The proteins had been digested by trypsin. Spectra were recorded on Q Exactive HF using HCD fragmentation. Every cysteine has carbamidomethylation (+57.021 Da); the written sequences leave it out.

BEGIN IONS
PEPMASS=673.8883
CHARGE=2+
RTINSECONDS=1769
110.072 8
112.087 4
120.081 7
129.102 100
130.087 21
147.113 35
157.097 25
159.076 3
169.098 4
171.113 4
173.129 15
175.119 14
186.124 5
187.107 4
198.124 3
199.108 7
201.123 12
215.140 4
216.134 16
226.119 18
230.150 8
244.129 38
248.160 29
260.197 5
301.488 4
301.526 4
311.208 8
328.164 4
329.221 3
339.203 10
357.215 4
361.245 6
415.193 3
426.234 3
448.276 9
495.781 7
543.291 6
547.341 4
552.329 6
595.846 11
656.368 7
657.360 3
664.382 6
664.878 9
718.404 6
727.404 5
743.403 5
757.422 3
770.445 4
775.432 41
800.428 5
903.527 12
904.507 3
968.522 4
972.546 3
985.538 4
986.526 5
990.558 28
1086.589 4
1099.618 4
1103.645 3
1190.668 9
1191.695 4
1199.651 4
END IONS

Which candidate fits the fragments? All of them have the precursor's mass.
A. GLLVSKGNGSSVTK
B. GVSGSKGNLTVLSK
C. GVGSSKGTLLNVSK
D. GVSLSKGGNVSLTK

D

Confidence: 99%
Annotation:
  129.102 a2
  130.087 y1-NH3
  147.113 y1
  157.097 b2
  169.098 internal VS-H2O
  173.129 internal SL-CO
  186.124 internal KG
  187.107 internal VS
  201.123 internal SL
  215.140 internal LT
  216.134 a3
  226.119 b3-H2O
  230.150 y2-H2O
  244.129 b3
  248.160 y2
  328.164 internal GGNV
  329.221 a4
  339.203 b4-H2O
  357.215 b4
  361.245 y3
  426.234 b5-H2O
  448.276 y4
  495.781 y10^2+
  547.341 y5
  552.329 y11^2+
  595.846 y12^2+
  664.878 p-H2O^2+
  718.404 y7
  757.422 y8-H2O
  775.432 y8
  800.428 b9
  903.527 y9
  968.522 b11-H2O
  972.546 y10-H2O
  986.526 b11
  990.558 y10
  1099.618 b12
  1103.645 y11
  1190.668 y12